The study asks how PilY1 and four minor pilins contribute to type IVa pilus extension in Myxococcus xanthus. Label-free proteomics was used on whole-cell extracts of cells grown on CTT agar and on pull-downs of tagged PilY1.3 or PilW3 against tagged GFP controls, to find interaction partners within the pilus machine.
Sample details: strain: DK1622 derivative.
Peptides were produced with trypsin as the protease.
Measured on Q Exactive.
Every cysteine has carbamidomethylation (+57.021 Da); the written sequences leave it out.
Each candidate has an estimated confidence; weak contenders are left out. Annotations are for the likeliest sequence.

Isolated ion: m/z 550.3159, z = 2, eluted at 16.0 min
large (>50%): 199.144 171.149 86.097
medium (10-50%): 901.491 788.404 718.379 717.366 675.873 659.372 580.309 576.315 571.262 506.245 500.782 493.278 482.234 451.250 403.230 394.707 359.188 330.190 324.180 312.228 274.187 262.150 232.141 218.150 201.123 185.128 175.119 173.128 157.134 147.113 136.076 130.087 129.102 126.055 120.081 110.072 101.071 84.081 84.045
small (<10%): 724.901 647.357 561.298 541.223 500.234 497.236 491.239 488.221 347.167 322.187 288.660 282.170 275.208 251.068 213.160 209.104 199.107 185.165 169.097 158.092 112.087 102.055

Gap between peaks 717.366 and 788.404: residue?
Taking the difference yields 71.038, in agreement with alanine (A), residue mass 71.037.

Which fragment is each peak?
imm(K-NH3): 84.081
imm(L/I): 86.097
imm(H): 110.072
imm(F): 120.081
y1-H2O: 129.102
y1-NH3: 130.087
y1: 147.113
int LA-CO: 157.134
a2: 171.149
int LA: 185.128
int VL-CO: 185.165
b2: 199.144
y2-NH3: 201.123
int AH: 209.104
int VL: 213.160
y2: 218.150
b3: 312.228
int LAH: 322.187
y7++: 359.188
y8++: 394.707
y9++: 451.250
y5: 493.278
y10++: 500.782
y6: 580.309
y7: 717.366
y8: 788.404
y9: 901.491

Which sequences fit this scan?
VVLAHSGAFAK
Conf.: 0.99
Other possibilities: none in contention

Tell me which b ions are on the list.
b2 and b3.

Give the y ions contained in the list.
y1, y2, y5, y6, y7, y8, y9 and y10.

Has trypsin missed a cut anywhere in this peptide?
Zero missed sites.